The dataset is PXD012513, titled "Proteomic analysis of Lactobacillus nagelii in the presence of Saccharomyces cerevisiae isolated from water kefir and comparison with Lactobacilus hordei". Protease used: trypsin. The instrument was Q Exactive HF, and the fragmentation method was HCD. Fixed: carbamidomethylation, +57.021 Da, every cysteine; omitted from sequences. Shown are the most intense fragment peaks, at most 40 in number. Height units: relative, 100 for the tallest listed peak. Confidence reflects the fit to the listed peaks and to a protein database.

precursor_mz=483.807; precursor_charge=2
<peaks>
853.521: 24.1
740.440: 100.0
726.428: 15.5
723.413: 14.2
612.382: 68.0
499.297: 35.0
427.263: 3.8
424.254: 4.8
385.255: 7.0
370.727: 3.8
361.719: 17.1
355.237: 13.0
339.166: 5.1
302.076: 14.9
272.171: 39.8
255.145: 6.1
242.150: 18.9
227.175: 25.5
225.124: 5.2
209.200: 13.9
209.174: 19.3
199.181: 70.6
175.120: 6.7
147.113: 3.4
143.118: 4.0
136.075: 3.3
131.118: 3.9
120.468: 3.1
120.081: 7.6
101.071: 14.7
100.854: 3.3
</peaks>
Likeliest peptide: ILQLNIPR
Confidence in the match: 99%
Matched intensity: 78% | Cleavages seen: 7 of 7
Peak identities: [(101.07, "Imm-Q"), (175.12, "y1"), (199.18, "a2"), (227.18, "b2"), (242.15, "int. LQ"), (255.15, "y2-NH3"), (272.17, "y2"), (355.24, "b3"), (370.73, "y6(2+)"), (385.26, "y3"), (427.26, "y7(2+)"), (499.30, "y4"), (612.38, "y5"), (723.41, "y6-NH3"), (740.44, "y6"), (853.52, "y7")]